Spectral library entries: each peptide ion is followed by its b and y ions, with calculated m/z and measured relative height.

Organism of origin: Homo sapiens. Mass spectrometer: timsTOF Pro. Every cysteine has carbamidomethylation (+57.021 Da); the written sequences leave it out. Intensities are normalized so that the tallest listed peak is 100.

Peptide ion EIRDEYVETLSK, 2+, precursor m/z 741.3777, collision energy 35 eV
234.145 = 100 (y2)
347.229 = 12 (y3)
448.277 = 74 (y4)
514.262 = 11 (b4)
577.319 = 13 (y5)
839.451 = 82 (y7)
905.436 = 44 (b7)
968.494 = 25 (y8)
1034.479 = 12 (b8)
1135.527 = 12 (b9)
1335.643 = 13 (b11)

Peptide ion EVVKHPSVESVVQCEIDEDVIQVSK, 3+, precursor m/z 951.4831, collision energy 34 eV
234.145 = 49 (y2)
333.213 = 60 (y3)
438.751 = 52 (b8++)
461.272 = 53 (y4)
503.272 = 56 (b9++)
546.788 = 81 (b10++)
573.306 = 12 (y10++)
574.356 = 43 (y5)
593.341 = 81 (b5)
596.322 = 48 (b11++)
645.856 = 48 (b12++)
673.424 = 38 (y6)
709.886 = 76 (b13++)
717.843 = 100 (y12++)
781.872 = 25 (y13++)
788.451 = 42 (y7)
854.422 = 73 (b15++)
880.940 = 25 (y15++)
910.964 = 69 (b16++)
924.456 = 47 (y16++)
968.478 = 25 (b17++)
1005.536 = 22 (b9)
1032.521 = 57 (y9)
1038.512 = 21 (y18++)
1090.512 = 29 (b19++)
1092.568 = 38 (b10)
1130.554 = 69 (y20++)
1196.589 = 30 (b21++)
1260.618 = 11 (b22++)
1263.131 = 13 (y22++)
1274.647 = 29 (y11)
1290.705 = 30 (b12)
1310.152 = 11 (b23++)
1312.665 = 10 (y23++)

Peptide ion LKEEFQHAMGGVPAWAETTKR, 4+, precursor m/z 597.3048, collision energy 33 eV
242.186 = 54 (b2)
324.174 = 19 (b5++)
371.229 = 31 (b3)
404.262 = 38 (y3)
446.238 = 33 (y7++)
492.251 = 42 (b8++)
500.271 = 18 (b4)
505.309 = 28 (y4)
530.283 = 7 (y9++)
557.771 = 41 (b9++)
586.282 = 58 (b10++)
614.793 = 15 (b11++)
634.352 = 73 (y5)
664.327 = 35 (b12++)
705.389 = 100 (y6)
712.853 = 32 (b13++)
841.411 = 22 (b15++)
870.436 = 29 (y16++)
891.468 = 65 (y7)
962.505 = 37 (y8)
983.495 = 31 (b8)
1059.558 = 29 (y9)
1114.535 = 10 (b9)
1228.578 = 18 (b11)
1327.646 = 8 (b12)